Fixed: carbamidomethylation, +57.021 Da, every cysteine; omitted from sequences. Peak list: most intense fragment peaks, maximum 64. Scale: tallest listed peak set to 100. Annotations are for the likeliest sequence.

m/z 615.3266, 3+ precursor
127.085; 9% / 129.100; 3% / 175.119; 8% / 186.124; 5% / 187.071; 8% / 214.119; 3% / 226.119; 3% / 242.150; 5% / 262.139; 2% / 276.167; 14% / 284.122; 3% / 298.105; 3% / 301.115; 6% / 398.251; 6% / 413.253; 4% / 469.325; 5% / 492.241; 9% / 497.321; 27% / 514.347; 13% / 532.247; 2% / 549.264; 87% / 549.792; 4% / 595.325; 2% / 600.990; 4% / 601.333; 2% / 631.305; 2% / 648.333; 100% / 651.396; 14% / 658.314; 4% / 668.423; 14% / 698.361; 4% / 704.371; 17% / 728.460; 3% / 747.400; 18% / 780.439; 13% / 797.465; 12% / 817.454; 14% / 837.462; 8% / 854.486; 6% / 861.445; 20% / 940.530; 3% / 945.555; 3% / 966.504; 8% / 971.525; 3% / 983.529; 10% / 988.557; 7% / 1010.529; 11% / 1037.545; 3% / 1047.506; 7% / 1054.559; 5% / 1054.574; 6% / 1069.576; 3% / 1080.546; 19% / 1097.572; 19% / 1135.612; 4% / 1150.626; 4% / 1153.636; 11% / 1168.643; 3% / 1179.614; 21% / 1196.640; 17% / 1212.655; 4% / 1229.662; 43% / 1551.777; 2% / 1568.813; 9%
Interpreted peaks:
mz,ion
175.119,y1+
276.167,y2+
492.241,y4+
549.264,y5+
648.333,y6+
747.400,y7+
861.445,y8+
1047.506,y10+
398.251,b4+
497.321,b5+
668.423,b6+
797.465,b7+
854.486,b8+
983.529,b9+
1097.572,b10+
1196.640,b11+
1568.813,b15+
631.305,y6-NH3+
127.085,b2-NH3++
651.396,b6-NH3+
780.439,b7-NH3+
837.462,b8-NH3+
966.504,b9-NH3+
1080.546,b10-NH3+
1179.614,b11-NH3+
1551.777,b15-NH3+
469.325,a5+
1069.576,a10+
1168.643,a11+
186.124,int(NV-CO)
187.071,int(EG)
214.119,int(NV)
242.150,int(IGA)
301.115,int(GEN)
Candidate: RIGAVK(carb)EGENVVGSETR, 90%
Modifications: carbamylation on K6; Chemical formula: C75H130N26O28; Calculated mass: 1842.9548 Da; Precursor mass error: +1.7 ppm; Intensity explained: 73%; Bonds covered: 12 of 16

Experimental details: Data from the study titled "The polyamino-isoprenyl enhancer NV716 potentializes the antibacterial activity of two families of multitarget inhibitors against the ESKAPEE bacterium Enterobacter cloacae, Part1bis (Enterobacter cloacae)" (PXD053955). Organism of origin: Enterobacter cloacae. Conditions of this sample: strain: ATCC 23355; material: cell lysate; extract: streptavidin enrichment of click-labelled proteins. The proteins had been digested by trypsin. The instrument in this experiment was Q Exactive Plus. Peaks come from MaxQuant's processed lists, in which most multiply charged fragments are given as 1+.